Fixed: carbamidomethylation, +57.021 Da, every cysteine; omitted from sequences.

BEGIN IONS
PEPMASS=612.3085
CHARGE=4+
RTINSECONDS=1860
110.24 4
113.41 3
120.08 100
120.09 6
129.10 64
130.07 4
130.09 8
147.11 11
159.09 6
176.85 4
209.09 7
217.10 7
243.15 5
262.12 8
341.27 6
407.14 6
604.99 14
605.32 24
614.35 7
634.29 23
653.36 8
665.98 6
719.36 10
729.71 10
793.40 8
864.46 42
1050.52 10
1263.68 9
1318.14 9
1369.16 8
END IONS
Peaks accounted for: y1 +K (147.11), y5 (653.36), y7 +PN (864.46), y14^3 (604.99), b2 +FN (262.12), b5 +KED (634.29), y1-H2O (129.10), y1-NH3 (130.09), y11-NH3^2 (719.36), internal NK (243.15), immonium F (120.08), immonium W (159.09), y14^3+i (605.32)
Call: FNKEDTKEEKFWPNKNTYK - 90%
Modified residues: none; Formula: C112H164N28O34; Calculated mass: 2445.1965 Da; Error: +3.4 ppm; Matched intensity: 74%; Source protein: Serpin B3 (SERPINB3, P29508); Location: 190-208; Observed mass: 2445.205 Da; Order not fixed by the main ion series: F1-N2, K3-D5, T6-W12, P13-N14, K15-Y18

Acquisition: The material is from Homo sapiens. Digest: trypsin. Tandem mass spectra were obtained by HCD.